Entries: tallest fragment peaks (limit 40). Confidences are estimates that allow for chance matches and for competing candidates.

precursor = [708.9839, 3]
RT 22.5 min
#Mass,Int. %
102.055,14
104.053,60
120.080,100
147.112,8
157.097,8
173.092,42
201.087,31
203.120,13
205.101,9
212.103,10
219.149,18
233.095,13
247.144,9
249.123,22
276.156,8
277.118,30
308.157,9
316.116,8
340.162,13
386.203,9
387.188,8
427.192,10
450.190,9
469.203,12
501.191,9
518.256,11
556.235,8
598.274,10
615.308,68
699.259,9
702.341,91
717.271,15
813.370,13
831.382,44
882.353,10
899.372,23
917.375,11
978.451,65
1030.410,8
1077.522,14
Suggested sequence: AEDNADTVTMVFESPNQEK 99%
PTMs: none
Elemental formula: C88H137N23O36S
Theoretical neutral mass: 2123.9317 Da
Precursor neutral mass: 2123.930 Da
Stretches of unproven order: A1-E2, N4-A5, D6-T7, V8-T9, N16-Q17
Matched peaks: immonium E at 102.055; immonium M at 104.053; immonium F at 120.080; y1 at 147.112; a2 at 173.092; b2 at 201.087; internal-TM-CO at 205.101; internal-PN at 212.103; internal-VF-CO at 219.149; internal-TM at 233.095; internal-VF at 247.144; internal-FE-CO at 249.123; y2 at 276.156; internal-FE at 277.118; y5++ at 308.157; b3 at 316.116; internal-PNQ at 340.162; y3-H2O at 386.203; y3-NH3 at 387.188; internal-SPNQ at 427.192; internal-PNQE at 469.203; b5 at 501.191; y4 at 518.256; y5-NH3 at 598.274; y5 at 615.308; b7-H2O at 699.259; y6 at 702.341; b7 at 717.271; y7-H2O at 813.370; y7 at 831.382; b9-H2O at 899.372; b9 at 917.375; y8 at 978.451; b10-H2O at 1030.410; y9 at 1077.522

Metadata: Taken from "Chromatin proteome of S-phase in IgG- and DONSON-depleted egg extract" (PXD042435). The sample material stems from Xenopus laevis. Replicating chromatin from Xenopus laevis egg extract was isolated in mid S-phase to test the role of DONSON in DNA replication. Extract was immunodepleted with control IgG or DONSON antibodies, and the chromatin proteome was analysed by mass spectrometry after gel fractionation. Chromatin isolated, run 1 cm on 5-20% gradient gel, cut into 10 bands, in-gel trypsin digestion, nano LC-MS/MS 30 min gradient on Orbitrap Fusion Lumos, data-dependent acquisition. Sample details: material: egg extract replicating chromatin; fraction: band 10. The sample was digested using trypsin. Mass spectrometer: Orbitrap Fusion Lumos.